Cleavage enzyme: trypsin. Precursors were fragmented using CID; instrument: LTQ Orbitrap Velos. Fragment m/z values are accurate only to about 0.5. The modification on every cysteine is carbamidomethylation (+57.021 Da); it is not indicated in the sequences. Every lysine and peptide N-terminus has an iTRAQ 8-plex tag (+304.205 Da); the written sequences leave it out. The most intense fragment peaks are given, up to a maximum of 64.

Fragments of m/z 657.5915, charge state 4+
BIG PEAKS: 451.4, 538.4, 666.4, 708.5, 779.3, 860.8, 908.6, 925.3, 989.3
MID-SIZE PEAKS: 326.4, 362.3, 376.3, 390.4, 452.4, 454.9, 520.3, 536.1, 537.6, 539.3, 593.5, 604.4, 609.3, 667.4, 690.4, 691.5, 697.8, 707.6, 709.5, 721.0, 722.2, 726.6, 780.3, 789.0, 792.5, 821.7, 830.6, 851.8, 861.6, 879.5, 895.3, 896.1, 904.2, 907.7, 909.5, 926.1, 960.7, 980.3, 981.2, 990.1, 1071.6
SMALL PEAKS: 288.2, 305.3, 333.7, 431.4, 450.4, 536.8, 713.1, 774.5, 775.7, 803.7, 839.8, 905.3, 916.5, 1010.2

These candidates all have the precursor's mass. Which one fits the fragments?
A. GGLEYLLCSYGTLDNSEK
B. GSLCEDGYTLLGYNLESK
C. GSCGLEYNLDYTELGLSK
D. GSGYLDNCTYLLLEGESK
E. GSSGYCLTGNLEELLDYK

C
Ion types: b and y; matched: 7 for A, 10 for B, 16 for C, 6 for D and 6 for E.

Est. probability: 0.99
Annotation: 326.4 is y3^2+ | 362.3 is b1 | 390.4 is b5^2+ | 431.4 is b2-18 | 451.4 is y1 | 452.4 is y1 13C | 454.9 is b6^2+ | 520.3 is y2-18 | 538.4 is y2 | 539.3 is y2 13C | 593.5 is b8^2+ | 609.3 is b3 | 666.4 is b4 | 667.4 is b4 13C | 707.6 is b10^2+ | 708.5 is y4 | 709.5 is y4 13C | 722.2 is y10^2+ | 779.3 is y11^2+ or b5 | 789.0 is b11^2+ | 803.7 is y5-18 | 821.7 is y5 | 860.8 is y12^2+ | 908.6 is b6 | 909.5 is b6 13C | 925.3 is y13^2+ | 960.7 is b14^2+ | 989.3 is b15^2+ | 1010.2 is y15^2+ | 1071.6 is b7